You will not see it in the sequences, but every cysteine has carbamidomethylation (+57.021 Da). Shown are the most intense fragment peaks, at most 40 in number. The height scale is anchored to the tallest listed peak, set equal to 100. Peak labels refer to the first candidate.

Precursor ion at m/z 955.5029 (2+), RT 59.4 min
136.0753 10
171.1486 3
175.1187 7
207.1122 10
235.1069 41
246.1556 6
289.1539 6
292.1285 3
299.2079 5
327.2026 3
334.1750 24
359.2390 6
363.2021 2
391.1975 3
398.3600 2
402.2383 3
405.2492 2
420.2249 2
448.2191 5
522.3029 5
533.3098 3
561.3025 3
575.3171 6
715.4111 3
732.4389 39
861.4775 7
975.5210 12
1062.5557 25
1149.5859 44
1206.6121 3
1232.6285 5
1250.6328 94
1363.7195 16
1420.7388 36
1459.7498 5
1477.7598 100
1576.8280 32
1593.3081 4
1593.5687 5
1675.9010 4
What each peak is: 175.1187 [y1], 246.1556 [y2], 359.2390 [y3], 522.3029 [y4], 732.4389 [y6], 861.4775 [y7], 975.5210 [y8], 1062.5557 [y9], 1149.5859 [y10], 1250.6328 [y11], 1363.7195 [y12], 1420.7388 [y13], 1477.7598 [y14], 1576.8280 [y15], 1675.9010 [y16], 235.1069 [b2], 334.1750 [b3], 715.4111 [y6-NH3], 1232.6285 [y11-H2O], 1459.7498 [y14-H2O], 207.1122 [a2], 327.2026 [int AVVG], 136.0753 [Y immonium]
Assignment: YAVVGGITSSNEPLYIAR
P(correct): 99%
Formula: C86H136N22O27
Bonds covered: 15 of 17
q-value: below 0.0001
Protein: DUF3421 domain-containing protein (G4V7P2)
Taxon: Schistosoma mansoni
Precursor neutral mass: 1908.991 Da
Order taken from the database: Y1-A2, P13-L14

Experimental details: Sample: Schistosoma mansoni. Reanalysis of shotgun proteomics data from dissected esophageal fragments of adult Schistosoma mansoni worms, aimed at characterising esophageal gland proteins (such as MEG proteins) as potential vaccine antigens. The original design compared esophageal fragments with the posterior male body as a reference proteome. Proteins were proteolysed with trypsin. Instrument = Q Exactive HF.